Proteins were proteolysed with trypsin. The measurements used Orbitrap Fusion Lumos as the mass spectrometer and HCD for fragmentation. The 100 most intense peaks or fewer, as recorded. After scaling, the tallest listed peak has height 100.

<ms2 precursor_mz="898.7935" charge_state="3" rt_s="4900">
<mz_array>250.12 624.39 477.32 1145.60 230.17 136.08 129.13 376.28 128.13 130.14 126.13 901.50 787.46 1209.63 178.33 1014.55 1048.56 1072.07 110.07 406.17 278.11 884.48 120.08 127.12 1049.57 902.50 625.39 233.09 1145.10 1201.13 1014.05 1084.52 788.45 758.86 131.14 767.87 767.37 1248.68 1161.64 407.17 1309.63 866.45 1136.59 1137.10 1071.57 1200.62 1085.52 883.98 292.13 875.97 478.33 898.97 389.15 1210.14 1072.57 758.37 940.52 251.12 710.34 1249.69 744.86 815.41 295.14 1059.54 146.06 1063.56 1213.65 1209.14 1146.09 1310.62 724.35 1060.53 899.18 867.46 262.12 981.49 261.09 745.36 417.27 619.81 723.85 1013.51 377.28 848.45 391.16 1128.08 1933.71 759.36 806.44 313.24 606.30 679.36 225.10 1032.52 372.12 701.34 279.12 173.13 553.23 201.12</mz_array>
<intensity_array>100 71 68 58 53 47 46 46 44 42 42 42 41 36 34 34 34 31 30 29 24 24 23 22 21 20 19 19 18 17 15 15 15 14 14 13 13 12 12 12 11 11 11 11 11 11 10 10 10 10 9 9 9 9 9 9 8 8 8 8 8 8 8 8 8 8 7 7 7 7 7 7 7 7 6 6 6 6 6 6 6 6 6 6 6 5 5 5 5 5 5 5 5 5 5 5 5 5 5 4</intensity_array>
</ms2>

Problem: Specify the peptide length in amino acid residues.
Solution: Residue count: 19.

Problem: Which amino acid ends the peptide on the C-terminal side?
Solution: Residue: lysine (K).

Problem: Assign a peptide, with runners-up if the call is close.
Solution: NYQFDFLRPQHSLFNYFTK[+229.1629] (almost certain)

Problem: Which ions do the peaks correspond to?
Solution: 376.28 [y1 +K[+229.1629]] | 477.32 [y2 +T] | 624.39 [y3 +F] | 787.46 [y4 +Y] | 901.50 [y5 +N] | 1048.56 [y6 +F] | 1161.64 [y7 +L] | 1248.68 [y8 +S] | 883.98 [y12²⁺] | 940.52 [y13²⁺ +L] | 1014.05 [y14²⁺ +F] | 1071.57 [y15²⁺ +D] | 1145.10 [y16²⁺ +F] | 1209.14 [y17²⁺ +Q] | 278.11 [b2 +NY] | 406.17 [b3 +Q] | 553.23 [b4 +F] | 1084.52 [b8] | 1309.63 [b10 +PQ] | 723.85 [b11²⁺ +H] | 767.37 [b12²⁺ +S] | 884.48 [y5-NH3] | 1136.59 [y16-NH3²⁺] | 1200.62 [y17-NH3²⁺] | 261.09 [b2-NH3] | 389.15 [b3-NH3] | 758.37 [b12-H2O²⁺] | 758.86 [b12-NH3²⁺] | 250.12 [a2] | 173.13 [int SL-CO] | 201.12 [int SL] | 225.10 [int HS] | 262.12 [int FN] | 292.13 [int YQ] | 391.16 [int QFD] | 110.07 [immonium H] | 120.08 [immonium F] | 136.08 [immonium Y] | 230.17 [whole tag] | 126.13 [tag reporter] | 127.12 [tag reporter] | 128.13 [tag reporter] | 129.13 [tag reporter] | 130.14 [tag reporter] | 131.14 [tag reporter] | 251.12 [a2 iso1] | 279.12 [b2 iso1] | 377.28 [y1 iso1] | 407.17 [b3 iso1] | 478.33 [y2 iso1] | 625.39 [y3 iso1] | 724.35 [b11²⁺ iso1] | 759.36 [b12-NH3²⁺ iso1] | 767.87 [b12²⁺ iso1] | 902.50 [y5 iso1] | 1014.55 [y14²⁺ iso1] | 1049.57 [y6 iso1] | 1085.52 [b8 iso1] | 1137.10 [y16-NH3²⁺ iso1] | 1201.13 [y17-NH3²⁺ iso1] | 1249.69 [y8 iso1] | 1310.62 [b10 iso1]

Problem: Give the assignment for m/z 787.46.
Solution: m/z 787.46 is assigned as y4, that is, the last 4 residues (YFTK), charge 1+.

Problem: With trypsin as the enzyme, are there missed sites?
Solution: Missed cleavages: none.

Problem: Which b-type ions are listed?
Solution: b2, b3, b4, b8, b10, b11 and b12.